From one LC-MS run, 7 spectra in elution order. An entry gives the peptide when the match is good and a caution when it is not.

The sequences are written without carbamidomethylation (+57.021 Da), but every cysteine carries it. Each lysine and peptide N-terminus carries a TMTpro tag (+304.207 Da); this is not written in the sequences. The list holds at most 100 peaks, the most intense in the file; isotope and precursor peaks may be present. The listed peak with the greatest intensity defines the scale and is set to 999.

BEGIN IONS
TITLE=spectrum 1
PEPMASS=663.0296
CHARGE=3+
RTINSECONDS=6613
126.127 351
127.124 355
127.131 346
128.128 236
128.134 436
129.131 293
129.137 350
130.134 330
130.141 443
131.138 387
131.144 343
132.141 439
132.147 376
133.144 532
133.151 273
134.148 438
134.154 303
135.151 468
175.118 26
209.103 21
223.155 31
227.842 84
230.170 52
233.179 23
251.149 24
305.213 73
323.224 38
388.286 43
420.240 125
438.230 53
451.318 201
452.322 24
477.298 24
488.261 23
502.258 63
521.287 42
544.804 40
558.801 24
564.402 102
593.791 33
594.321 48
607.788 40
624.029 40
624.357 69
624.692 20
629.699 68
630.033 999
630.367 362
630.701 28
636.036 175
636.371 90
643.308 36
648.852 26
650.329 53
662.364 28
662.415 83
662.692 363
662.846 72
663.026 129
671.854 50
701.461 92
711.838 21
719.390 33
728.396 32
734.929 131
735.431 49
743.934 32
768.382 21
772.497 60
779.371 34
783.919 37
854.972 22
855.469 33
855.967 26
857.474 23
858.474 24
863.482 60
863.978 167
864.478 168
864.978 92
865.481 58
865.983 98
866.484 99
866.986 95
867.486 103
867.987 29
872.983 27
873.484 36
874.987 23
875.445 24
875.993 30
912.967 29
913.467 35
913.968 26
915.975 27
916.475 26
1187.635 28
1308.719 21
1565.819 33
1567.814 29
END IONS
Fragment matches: y1 +K (451.318); y2 +I (564.402); y3 +H (701.461); y4 +A (772.497); y10++ (783.919); b1 +D (420.240); b2 +T (521.287); b7++ (607.788); b8++ +A (643.308); b9++ +H (711.838); b10++ +I (768.382); y10-H3PO4++ (734.929); b5-H3PO4 (875.445); b5-H3PO4++ (438.230); b6-H3PO4++ (502.258); b7-H3PO4++ (558.801); b8-H3PO4 (1187.635); b8-H3PO4++ (594.321); b10-H3PO4++ (719.390); parent-H3PO4+++ (630.033); parent+++ (662.692); internal AH (209.103); internal HI-CO (223.155); internal HI (251.149); cleaved tag (305.213); tag reporter (126.127); tag reporter (127.124); tag reporter (127.131); tag reporter (128.128); tag reporter (128.134); tag reporter (129.131); tag reporter (129.137); tag reporter (130.134); tag reporter (130.141); tag reporter (131.138); tag reporter (131.144); tag reporter (132.141); tag reporter (132.147); tag reporter (133.144); tag reporter (133.151); tag reporter (134.148); tag reporter (134.154); tag reporter (135.151); y1 iso1 (452.322); parent-H3PO4+++ iso1 (630.367); parent-H3PO4+++ iso2 (630.701); parent+++ iso1 (663.026); y10-H3PO4++ iso1 (735.431)
Possible sequences:
1. DTRES(ph)QLAHIK at M+1 (almost certain, 99%)
Elemental formula: C70[13C]14H143N20[15N]4O28P; Protein: E3 ubiquitin-protein ligase HUWE1 (HUWE1, Q7Z6Z7); Organism: Homo sapiens; Observed mass: 1986.067 Da (M+1 peak)

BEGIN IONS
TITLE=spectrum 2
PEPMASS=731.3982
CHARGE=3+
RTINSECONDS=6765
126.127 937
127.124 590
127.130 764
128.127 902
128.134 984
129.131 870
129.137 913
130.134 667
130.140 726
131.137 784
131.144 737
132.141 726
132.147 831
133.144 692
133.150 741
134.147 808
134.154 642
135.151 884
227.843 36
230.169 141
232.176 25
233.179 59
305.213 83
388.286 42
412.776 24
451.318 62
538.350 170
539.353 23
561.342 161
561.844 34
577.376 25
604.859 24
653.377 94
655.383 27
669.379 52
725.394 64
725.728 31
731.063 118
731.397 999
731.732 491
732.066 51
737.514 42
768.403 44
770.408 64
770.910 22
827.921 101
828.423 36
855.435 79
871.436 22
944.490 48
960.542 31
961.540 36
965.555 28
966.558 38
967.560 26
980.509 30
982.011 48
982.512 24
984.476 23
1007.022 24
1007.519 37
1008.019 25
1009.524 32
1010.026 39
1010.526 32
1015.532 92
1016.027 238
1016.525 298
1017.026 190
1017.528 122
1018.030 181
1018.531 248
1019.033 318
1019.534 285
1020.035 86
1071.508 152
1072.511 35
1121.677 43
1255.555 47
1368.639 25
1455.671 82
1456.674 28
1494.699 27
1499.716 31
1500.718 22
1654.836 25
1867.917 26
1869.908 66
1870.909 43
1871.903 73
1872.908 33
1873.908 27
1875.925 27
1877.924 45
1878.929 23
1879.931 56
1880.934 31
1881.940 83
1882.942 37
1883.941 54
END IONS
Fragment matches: y1 +K (451.318); y2 +S (538.350); y3 +D (653.377); y4 +D (768.403); y5 +S (855.435); y6 +E (984.476); y7 +S (1071.508); y9 +S(-h2o)D (1255.555); y10 +L (1368.639); y11 +S (1455.671); b1 +K (737.514); b2++ +S (412.776); b5 +LS(-h2o)D (1121.677); b5++ (561.342); b6++ +S (604.859); b7++ +E (669.379); b9++ +SD (770.408); b10 +D (1654.836); b10++ (827.921); b11++ +S (871.436); parent-H2O+++ (725.394); parent+++ (731.397); cleaved tag (305.213); tag reporter (126.127); tag reporter (127.124); tag reporter (127.130); tag reporter (128.127); tag reporter (128.134); tag reporter (129.131); tag reporter (129.137); tag reporter (130.134); tag reporter (130.140); tag reporter (131.137); tag reporter (131.144); tag reporter (132.141); tag reporter (132.147); tag reporter (133.144); tag reporter (133.150); tag reporter (134.147); tag reporter (134.154); tag reporter (135.151); y2 iso1 (539.353); b5++ iso1 (561.844); parent-H2O+++ iso1 (725.728); parent+++ iso1 (731.732); parent+++ iso2 (732.066); b9++ iso1 (770.910); b10++ iso1 (828.423); y7 iso1 (1072.511); y11 iso1 (1456.674)
Possible sequences:
1. KSLS(-h2o)DSESDDSK (highly likely, 85%)
Elemental formula: C74[13C]21H157N17[15N]6O34; Protein: Chromobox protein homolog 3 (CBX3, Q13185); Organism: Homo sapiens; Observed mass: 2191.173 Da

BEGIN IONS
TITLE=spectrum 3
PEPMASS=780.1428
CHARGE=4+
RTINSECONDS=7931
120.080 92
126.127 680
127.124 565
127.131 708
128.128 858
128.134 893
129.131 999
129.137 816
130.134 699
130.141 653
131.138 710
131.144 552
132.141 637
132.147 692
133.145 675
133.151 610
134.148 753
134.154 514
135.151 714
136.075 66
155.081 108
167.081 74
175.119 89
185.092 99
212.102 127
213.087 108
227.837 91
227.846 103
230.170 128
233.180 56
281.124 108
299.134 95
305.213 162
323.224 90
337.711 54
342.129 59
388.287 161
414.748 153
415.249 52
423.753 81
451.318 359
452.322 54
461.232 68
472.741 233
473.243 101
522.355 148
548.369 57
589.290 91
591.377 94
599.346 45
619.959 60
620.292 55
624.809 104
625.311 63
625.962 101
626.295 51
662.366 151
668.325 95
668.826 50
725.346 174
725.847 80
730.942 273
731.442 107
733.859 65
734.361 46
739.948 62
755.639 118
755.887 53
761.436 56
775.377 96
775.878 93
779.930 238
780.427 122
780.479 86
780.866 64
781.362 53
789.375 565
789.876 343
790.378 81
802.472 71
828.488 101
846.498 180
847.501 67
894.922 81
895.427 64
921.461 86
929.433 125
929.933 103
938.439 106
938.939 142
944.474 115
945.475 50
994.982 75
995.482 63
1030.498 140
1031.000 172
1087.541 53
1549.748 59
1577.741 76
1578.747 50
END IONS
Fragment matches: y1 +K (451.318); y2 +A (522.355); y6 (944.474); y6++ (472.741); b5 (921.461); b5++ (461.232); b7++ +QQ (589.290); b8++ +A (624.809); b9++ +S (668.325); b10++ +N (725.346); b11 +Q (1577.741); b11++ (789.375); b13++ +PN (894.922); b14++ +S (938.439); b15++ +I (994.982); b16++ +A (1030.498); y3-H3PO4 (591.377); y6-H3PO4 (846.498); y6-H3PO4++ (423.753); b14-H2O++ (929.433); a11 (1549.748); internal PG (155.081); internal PN (212.102); internal PNS-H2O (281.124); internal PNS (299.134); cleaved tag (305.213); tag reporter (126.127); tag reporter (127.124); tag reporter (127.131); tag reporter (128.128); tag reporter (128.134); tag reporter (129.131); tag reporter (129.137); tag reporter (130.134); tag reporter (130.141); tag reporter (131.138); tag reporter (131.144); tag reporter (132.141); tag reporter (132.147); tag reporter (133.145); tag reporter (133.151); tag reporter (134.148); tag reporter (134.154); tag reporter (135.151); y1 iso1 (452.322); y6++ iso1 (473.243); b8++ iso1 (625.311); b9++ iso1 (668.826); b10++ iso1 (725.847); b11++ iso1 (789.876); b11++ iso2 (790.378); y6-H3PO4 iso1 (847.501); b13++ iso1 (895.427); b14-H2O++ iso1 (929.933); b14++ iso1 (938.939); y6 iso1 (945.475); b15++ iso1 (995.482); b16++ iso1 (1031.000); b11 iso1 (1578.747)
Possible sequences:
1. SREEDQQASNQPNSIALPGTS(ph)AK at M+1 (highly likely, 95%)
2. SREEDQQASNQPNSIALPGT(ph)SAK at M+1 (less likely, 5%)
Same sequence; the site is what is uncertain.
Elemental formula: C114[13C]14H213N34[15N]4O49P; Protein: Developmental pluripotency-associated protein 4 (DPPA4, Q7L190); Organism: Homo sapiens; Observed mass: 3116.542 Da (M+1 peak)

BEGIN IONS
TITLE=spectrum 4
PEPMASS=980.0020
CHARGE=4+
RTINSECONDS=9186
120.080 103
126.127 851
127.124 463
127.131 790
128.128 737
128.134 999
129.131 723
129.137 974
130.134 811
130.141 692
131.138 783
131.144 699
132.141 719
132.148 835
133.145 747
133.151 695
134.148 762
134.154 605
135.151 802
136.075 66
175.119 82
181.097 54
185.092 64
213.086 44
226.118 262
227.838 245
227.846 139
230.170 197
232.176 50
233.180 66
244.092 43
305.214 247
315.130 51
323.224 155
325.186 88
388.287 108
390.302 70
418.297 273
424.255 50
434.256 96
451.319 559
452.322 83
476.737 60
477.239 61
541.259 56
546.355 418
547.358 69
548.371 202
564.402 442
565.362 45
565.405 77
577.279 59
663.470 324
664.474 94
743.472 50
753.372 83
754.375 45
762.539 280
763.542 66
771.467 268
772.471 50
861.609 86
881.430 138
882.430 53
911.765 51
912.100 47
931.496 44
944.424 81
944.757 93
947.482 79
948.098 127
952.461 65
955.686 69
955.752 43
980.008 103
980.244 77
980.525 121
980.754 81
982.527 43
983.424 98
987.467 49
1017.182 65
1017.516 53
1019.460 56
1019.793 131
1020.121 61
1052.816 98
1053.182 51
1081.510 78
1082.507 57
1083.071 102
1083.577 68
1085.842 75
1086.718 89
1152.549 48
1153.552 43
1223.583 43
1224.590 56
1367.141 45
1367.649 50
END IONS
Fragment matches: y1 +K (451.319); y2 +N (565.362); y10++ (931.496); y13++ +TTT (1083.071); b1 +E (434.256); b4 +FGD (753.372); b5 +Q (881.430); b6 +A (952.461); b7 +E (1081.510); b8 +A (1152.549); b9 +A (1223.583); imm(F) (120.080); cleaved tag (305.214); tag reporter (126.127); tag reporter (127.124); tag reporter (127.131); tag reporter (128.128); tag reporter (128.134); tag reporter (129.131); tag reporter (129.137); tag reporter (130.134); tag reporter (130.141); tag reporter (131.138); tag reporter (131.144); tag reporter (132.141); tag reporter (132.148); tag reporter (133.145); tag reporter (133.151); tag reporter (134.148); tag reporter (134.154); tag reporter (135.151); y1 iso1 (452.322); b4 iso1 (754.375); b5 iso1 (882.430); b7 iso1 (1082.507); y13++ iso1 (1083.577); b8 iso1 (1153.552); b9 iso1 (1224.590)
Possible sequences:
1. EFGDQAEAAQDATLTTTTFQN(deam)EDEKNK at M+1 (about even, 40%)
2. EFGDQAEAAQDATLTTTTFQNEDEKNK at M+2 (less likely, 30%)
3. EFGDQAEAAQDATLTTTTFQ(deam)NEDEKNK at M+1 (less likely, 10%)
4. EFGDQAEAAQDATLTTTTFQNEDEKN(deam)K at M+1 (less likely, 5%)
Deamidation and a 13C precursor both add about 1 Da.
Protein: Condensin complex subunit 3 (NCAPG, Q9BPX3); Organism: Homo sapiens; Observed mass: 3915.979 Da (M+1 peak)

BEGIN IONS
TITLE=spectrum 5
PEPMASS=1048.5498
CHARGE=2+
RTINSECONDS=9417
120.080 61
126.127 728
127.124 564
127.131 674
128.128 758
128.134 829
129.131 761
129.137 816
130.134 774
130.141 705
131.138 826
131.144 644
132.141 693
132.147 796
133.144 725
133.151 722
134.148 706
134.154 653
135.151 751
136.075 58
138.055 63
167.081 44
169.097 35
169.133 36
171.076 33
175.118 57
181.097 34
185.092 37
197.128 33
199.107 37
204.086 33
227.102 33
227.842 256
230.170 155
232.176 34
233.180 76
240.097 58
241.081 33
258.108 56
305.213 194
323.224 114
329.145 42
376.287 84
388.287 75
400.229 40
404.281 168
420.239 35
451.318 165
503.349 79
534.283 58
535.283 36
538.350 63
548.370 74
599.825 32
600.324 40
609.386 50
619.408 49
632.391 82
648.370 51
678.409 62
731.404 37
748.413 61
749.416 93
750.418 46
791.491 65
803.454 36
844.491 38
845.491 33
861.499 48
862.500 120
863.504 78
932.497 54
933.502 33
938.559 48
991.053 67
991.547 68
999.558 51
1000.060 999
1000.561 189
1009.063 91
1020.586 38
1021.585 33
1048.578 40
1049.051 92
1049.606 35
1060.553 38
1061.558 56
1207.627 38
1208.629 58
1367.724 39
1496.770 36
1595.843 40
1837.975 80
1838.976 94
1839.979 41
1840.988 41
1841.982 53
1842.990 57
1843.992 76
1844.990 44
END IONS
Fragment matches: y1 +K (451.318); y2 +S (538.350); y3 +A (609.386); b1 +V (404.281); b2 +V (503.349); b3 +E (632.391); b5 +GN (803.454); b6 +E (932.497); b7 +Q (1060.553); b8 +F (1207.627); y4-H3PO4 (678.409); y5-H3PO4 (791.491); y6-H3PO4 (938.559); a1 (376.287); parent-H3PO4++ (999.558); imm(F) (120.080); cleaved tag (305.213); tag reporter (126.127); tag reporter (127.124); tag reporter (127.131); tag reporter (128.128); tag reporter (128.134); tag reporter (129.131); tag reporter (129.137); tag reporter (130.134); tag reporter (130.141); tag reporter (131.138); tag reporter (131.144); tag reporter (132.141); tag reporter (132.147); tag reporter (133.144); tag reporter (133.151); tag reporter (134.148); tag reporter (134.154); tag reporter (135.151); b6 iso1 (933.502)
Possible sequences:
1. VVEGNEQFIS(ph)ASK (almost certain, 99%)
Elemental formula: C77[13C]14H149N18[15N]4O31P; Protein: Serine protease 1 (PRSS1, P00760); Organism: Bos taurus; Observed mass: 2095.085 Da

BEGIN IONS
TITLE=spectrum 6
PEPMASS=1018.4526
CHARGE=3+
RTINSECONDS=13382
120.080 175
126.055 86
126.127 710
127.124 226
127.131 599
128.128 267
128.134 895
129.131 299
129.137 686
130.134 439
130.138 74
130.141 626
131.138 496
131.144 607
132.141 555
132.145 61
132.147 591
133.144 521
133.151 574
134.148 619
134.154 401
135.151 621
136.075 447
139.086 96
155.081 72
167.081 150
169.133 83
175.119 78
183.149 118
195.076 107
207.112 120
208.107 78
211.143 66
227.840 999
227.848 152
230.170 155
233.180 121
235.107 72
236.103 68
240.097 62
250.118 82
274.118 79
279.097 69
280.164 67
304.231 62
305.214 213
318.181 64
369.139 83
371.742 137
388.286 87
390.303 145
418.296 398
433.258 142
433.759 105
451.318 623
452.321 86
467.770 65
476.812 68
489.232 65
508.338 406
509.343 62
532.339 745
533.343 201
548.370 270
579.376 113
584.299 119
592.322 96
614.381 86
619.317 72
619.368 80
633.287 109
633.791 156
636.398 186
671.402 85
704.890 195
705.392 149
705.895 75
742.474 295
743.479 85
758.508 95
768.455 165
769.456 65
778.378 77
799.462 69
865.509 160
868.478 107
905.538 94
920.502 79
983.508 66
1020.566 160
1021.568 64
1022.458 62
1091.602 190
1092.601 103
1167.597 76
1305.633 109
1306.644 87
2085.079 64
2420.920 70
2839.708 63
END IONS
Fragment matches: y1 +K (451.318); y2 +G (508.338); y3 +Q (636.398); y4 +Y (799.462); y8++ (633.287); b1 +I (418.296); b2 +N (532.339); b4 +PI (742.474); b5 +Y (905.538); b6 +D (1020.566); b7 +A (1091.602); y3-NH3 (619.368); y5-H3PO4 (868.478); y6-H3PO4 (983.508); y8-H3PO4 (1167.597); y8-H3PO4++ (584.299); a1 (390.303); internal PIYD (489.232); imm(Y) (136.075); cleaved tag (305.214); tag reporter (126.127); tag reporter (127.124); tag reporter (127.131); tag reporter (128.128); tag reporter (128.134); tag reporter (129.131); tag reporter (129.137); tag reporter (130.134); tag reporter (130.138); tag reporter (130.141); tag reporter (131.138); tag reporter (131.144); tag reporter (132.141); tag reporter (132.145); tag reporter (132.147); tag reporter (133.144); tag reporter (133.151); tag reporter (134.148); tag reporter (134.154); tag reporter (135.151); y1 iso1 (452.321); y2 iso1 (509.343); b2 iso1 (533.343); y8++ iso1 (633.791); b4 iso1 (743.479); b6 iso1 (1021.568); b7 iso1 (1092.601)
Possible sequences:
1. INPIYDALS(ph)YSS(ph)PSDS(ph)YQGK (about even, 40%)
2. INPIYDALSYS(ph)S(ph)PSDS(ph)YQGK (less likely, 35%)
3. INPIYDALSY(ph)SS(ph)PSDS(ph)YQGK (less likely, 10%)
4. INPIYDALS(ph)YS(ph)SPSDS(ph)YQGK (less likely, 5%)
Same sequence; the site is what is uncertain.
Protein: Nectin-2 (NECTIN2, Q92692); Organism: Homo sapiens; Observed mass: 3052.336 Da

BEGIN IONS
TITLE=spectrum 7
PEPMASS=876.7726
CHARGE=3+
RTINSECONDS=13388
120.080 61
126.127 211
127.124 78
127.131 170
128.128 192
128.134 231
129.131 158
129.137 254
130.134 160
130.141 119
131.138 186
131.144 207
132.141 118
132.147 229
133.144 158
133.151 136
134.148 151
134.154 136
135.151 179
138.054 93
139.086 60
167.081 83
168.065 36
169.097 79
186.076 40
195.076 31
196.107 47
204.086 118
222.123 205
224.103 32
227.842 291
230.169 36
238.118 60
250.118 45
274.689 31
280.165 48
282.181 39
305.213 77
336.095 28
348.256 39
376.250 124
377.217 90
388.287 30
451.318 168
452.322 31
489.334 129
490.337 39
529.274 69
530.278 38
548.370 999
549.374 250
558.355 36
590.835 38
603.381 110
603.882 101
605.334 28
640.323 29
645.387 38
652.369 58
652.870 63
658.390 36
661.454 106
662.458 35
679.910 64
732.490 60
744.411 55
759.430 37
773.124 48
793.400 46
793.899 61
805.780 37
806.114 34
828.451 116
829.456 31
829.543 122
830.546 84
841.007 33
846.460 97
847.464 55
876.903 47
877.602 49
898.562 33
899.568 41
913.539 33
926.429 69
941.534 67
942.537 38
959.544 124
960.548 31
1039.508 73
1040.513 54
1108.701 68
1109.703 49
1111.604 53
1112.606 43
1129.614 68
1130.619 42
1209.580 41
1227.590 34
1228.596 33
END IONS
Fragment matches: y1 +K (451.318); y2 +P (548.370); y2++ (274.689); y3 +L (661.454); y4 +A (732.490); y5 +P (829.543); y9++ (652.369); b1 +A (376.250); b2 +L (489.334); y6-H3PO4 (898.562); y8-H3PO4 (1108.701); y9-H3PO4++ (603.381); b3-H3PO4 (558.355); b4-H3PO4 (645.387); b6-H3PO4 (759.430); b7-H3PO4 (846.460); b7-H2O (926.429); b8-H3PO4 (959.544); b8-H2O (1039.508); b10-H3PO4 (1227.590); a1 (348.256); internal PA (169.097); internal PAL (282.181); internal S(ph)PA (336.095); cleaved tag (305.213); tag reporter (126.127); tag reporter (127.124); tag reporter (127.131); tag reporter (128.128); tag reporter (128.134); tag reporter (129.131); tag reporter (129.137); tag reporter (130.134); tag reporter (130.141); tag reporter (131.138); tag reporter (131.144); tag reporter (132.141); tag reporter (132.147); tag reporter (133.144); tag reporter (133.151); tag reporter (134.148); tag reporter (134.154); tag reporter (135.151); y1 iso1 (452.322); b2 iso1 (490.337); y2 iso1 (549.374); y9-H3PO4++ iso1 (603.882); y9++ iso1 (652.870); y3 iso1 (662.458); y5 iso1 (830.546); b7-H3PO4 iso1 (847.464); b8-H3PO4 iso1 (960.548); b8-H2O iso1 (1040.513); y8-H3PO4 iso1 (1109.703); b10-H3PO4 iso1 (1228.596)
Possible sequences:
1. ALS(ph)SGGSITS(ph)PPLS(ph)PALPK (about even, 50%)
2. ALSS(ph)GGSITS(ph)PPLS(ph)PALPK (less likely, 35%)
3. ALS(ph)SGGSIT(ph)SPPLS(ph)PALPK (less likely, 5%)
Same sequence; the site is what is uncertain.
Protein: GRB10-interacting GYF protein 2 (GIGYF2, Q6Y7W6); Organism: Homo sapiens; Observed mass: 2627.296 Da

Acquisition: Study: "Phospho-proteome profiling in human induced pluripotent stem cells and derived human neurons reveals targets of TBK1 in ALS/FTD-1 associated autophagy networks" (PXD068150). The biological source of the sample is Homo sapiens. Experimental condition: method: TMTpro 18-plex, Orbitrap HCD MS2. Proteolytic enzyme: trypsin. Frag. method: HCD.